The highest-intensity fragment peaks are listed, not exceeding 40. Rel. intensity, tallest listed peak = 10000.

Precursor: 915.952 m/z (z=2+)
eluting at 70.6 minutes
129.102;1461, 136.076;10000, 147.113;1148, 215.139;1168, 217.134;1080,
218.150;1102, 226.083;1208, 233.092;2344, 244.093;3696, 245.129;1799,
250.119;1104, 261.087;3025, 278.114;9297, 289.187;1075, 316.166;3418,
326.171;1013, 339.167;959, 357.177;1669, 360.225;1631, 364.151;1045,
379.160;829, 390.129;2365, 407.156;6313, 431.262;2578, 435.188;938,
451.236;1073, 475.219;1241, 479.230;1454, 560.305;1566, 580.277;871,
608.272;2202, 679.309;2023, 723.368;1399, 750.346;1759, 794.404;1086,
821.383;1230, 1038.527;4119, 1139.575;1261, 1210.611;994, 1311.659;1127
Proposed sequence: YNELTATPFAYEAAAAK, probability 0.99
Cleavages seen: 14 of 16
From protein: Elongation factor G 1 (fusA1, Q73R08)
Species: Treponema denticola
Stretches of unproven order: Y1-N2, P8-F9
Fragment annotation: y1-H2O at 129.102 | immonium Y at 136.076 | y1 at 147.113 | internal-LT at 215.139 | internal-PF-CO at 217.134 | y2 at 218.150 | internal-NE-H2O at 226.083 | internal-NE at 244.093 | internal-PF at 245.129 | a2 at 250.119 | b2-NH3 at 261.087 | b2 at 278.114 | y3 at 289.187 | internal-PFA at 316.166 | internal-NEL-H2O at 339.167 | internal-NEL at 357.177 | y4 at 360.225 | internal-AYE at 364.151 | a3 at 379.160 | b3-NH3 at 390.129 | b3 at 407.156 | y5 at 431.262 | internal-AYEA at 435.188 | internal-PFAY at 479.230 | y6 at 560.305 | internal-PFAYE at 608.272 | internal-PFAYEA at 679.309 | y7 at 723.368 | y8 at 794.404 | y10 at 1038.527 | y11 at 1139.575 | y12 at 1210.611 | y13 at 1311.659

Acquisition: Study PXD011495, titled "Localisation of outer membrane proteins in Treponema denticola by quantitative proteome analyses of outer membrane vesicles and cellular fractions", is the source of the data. Organism(s): Treponema denticola ATCC 35405. Recorded for this sample: strain: ATCC 35405. The protease here was trypsin. Data were collected with HCD fragmentation on Q Exactive.